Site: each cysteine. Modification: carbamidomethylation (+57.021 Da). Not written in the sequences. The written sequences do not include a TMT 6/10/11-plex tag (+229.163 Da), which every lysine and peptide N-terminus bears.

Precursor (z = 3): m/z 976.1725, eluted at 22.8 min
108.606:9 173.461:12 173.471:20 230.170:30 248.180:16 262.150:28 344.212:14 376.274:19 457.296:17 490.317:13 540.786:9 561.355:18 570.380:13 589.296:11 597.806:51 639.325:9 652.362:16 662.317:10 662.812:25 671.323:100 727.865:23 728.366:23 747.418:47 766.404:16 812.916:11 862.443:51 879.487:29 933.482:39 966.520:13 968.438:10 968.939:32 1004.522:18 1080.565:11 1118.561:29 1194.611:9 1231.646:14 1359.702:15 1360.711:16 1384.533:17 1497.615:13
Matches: {"GHLDNISNNM[+15.9949]LIGAINAAN[+0.9840]GEANK": 0.99}
Modifications: oxidation on M10 and deamidation on N19 | Calculated monoisotopic mass: 2925.5020 Da | Precursor error: -2.2 ppm | Intensity explained: 76% | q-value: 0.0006 | Protein's organism: Chaetomium thermophilum | Residues whose order the peaks leave open: G1-D4, G20-E21
Marked peaks: whole tag (230.170); y1 (376.274); y2 (490.317); b8^2+ (540.786); y3 (561.355); b9-NH3^2+ (589.296); b9^2+ (597.806); b4 (652.362); b10-H2O^2+ (662.317); b10-NH3^2+ (662.812); b10^2+ (671.323); b11^2+ (727.865); b11^2+ isotope (728.366); y5 (747.418); b5 (766.404); b13^2+ (812.916); y6 (862.443); b6 (879.487); y7 (933.482); b7 (966.520); y8 (1004.522); b8 (1080.565); y9 (1118.561); b9 (1194.611); y10 (1231.646); y12 (1359.702); y12 isotope (1360.711)

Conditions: Organism(s): Thermochaetoides thermophila. Conditions of this sample: strain: CGMCC 3.17990; material: mycelium; medium: CCM medium; time: 3 days growth; temperature: 30, 50 and 55 °C mixed in one TMT set; fraction: 17. Digestion: trypsin. The instrument in this experiment was Q Exactive Plus; ions were fragmented by HCD.